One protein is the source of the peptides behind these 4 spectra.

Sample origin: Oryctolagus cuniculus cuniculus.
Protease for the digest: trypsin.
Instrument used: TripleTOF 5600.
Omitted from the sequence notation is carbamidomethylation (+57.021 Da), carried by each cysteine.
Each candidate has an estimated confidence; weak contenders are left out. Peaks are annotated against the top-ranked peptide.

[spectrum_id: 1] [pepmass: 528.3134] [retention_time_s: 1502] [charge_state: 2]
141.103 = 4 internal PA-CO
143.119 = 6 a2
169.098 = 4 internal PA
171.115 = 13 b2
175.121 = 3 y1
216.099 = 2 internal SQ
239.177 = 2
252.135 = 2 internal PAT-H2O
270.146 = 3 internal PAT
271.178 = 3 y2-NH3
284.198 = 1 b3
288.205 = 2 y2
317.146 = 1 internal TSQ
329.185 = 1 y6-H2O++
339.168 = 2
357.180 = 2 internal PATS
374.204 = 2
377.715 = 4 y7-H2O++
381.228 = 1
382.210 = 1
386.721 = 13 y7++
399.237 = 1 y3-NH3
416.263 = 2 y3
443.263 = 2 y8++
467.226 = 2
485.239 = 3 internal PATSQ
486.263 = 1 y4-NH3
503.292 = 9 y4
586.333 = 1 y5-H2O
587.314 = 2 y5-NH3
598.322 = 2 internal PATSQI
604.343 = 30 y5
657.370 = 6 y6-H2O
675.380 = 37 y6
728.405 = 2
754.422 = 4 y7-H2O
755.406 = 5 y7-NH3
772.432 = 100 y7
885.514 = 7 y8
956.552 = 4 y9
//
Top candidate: VALPATSQIR (almost certain)

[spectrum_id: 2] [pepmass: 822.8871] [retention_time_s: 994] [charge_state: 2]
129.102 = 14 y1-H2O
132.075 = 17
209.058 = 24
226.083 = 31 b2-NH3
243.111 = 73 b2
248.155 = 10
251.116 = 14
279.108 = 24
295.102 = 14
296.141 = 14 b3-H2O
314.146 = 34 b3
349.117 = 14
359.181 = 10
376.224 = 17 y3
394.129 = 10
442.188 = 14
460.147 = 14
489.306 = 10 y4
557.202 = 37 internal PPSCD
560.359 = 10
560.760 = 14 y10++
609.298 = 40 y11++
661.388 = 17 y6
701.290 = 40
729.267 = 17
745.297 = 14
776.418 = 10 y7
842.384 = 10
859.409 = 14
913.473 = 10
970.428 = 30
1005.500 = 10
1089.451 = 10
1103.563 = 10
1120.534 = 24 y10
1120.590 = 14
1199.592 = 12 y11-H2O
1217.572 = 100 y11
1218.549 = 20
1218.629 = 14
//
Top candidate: NQANPPSCDTALQTK (almost certain)

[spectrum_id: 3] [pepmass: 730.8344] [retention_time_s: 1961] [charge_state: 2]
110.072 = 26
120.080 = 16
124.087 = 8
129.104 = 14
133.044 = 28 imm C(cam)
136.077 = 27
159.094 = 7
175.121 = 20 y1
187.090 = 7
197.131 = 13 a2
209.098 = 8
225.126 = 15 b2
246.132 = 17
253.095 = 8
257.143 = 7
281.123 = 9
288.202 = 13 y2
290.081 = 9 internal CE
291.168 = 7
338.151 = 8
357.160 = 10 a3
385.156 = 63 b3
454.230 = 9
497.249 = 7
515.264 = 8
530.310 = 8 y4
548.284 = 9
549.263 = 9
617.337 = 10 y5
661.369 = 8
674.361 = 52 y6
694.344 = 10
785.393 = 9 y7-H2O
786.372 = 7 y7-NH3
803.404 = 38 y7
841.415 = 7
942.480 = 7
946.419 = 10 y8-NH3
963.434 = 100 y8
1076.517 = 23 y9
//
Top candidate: (pyro)-QLCICEGSNQIR (almost certain)

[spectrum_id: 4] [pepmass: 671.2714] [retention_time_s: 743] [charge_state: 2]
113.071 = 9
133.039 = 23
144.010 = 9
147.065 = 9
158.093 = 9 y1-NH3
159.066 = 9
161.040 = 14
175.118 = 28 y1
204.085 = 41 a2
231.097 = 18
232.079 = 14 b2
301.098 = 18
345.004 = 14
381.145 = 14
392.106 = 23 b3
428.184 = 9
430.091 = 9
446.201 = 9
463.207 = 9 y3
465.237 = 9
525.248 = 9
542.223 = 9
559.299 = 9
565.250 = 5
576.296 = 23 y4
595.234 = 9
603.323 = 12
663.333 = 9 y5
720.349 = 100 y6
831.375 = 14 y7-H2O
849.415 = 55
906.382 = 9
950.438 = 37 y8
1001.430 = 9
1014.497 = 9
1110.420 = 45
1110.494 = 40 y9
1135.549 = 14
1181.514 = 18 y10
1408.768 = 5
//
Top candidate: CACTEGSIQCR (almost certain)

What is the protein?
Zonadhesin (ZAN, P57999).